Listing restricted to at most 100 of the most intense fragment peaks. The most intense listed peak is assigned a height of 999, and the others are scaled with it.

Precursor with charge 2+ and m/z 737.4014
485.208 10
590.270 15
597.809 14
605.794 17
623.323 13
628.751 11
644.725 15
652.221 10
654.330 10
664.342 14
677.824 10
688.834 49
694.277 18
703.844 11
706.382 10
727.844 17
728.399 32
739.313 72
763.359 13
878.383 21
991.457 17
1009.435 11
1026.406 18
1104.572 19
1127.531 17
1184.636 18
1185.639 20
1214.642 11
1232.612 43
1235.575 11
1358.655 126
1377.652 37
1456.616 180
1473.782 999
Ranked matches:
  LKQLIDKETN[Deamidated]DR (75%)
  anything else (25%)
Interpreted peaks:
m/z 728.40: p-H2O²⁺
m/z 763.36: y6
m/z 878.38: y7
m/z 991.46: y8
m/z 1104.57: y9
m/z 1184.64: b10
m/z 1185.64: b10+i
m/z 1232.61: y10
m/z 1473.78: p

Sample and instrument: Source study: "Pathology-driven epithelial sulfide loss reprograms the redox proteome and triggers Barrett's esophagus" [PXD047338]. Sample from Homo sapiens. Sample details: material: esophageal biopsy. Digest: trypsin. Data were collected on timsTOF Pro 2.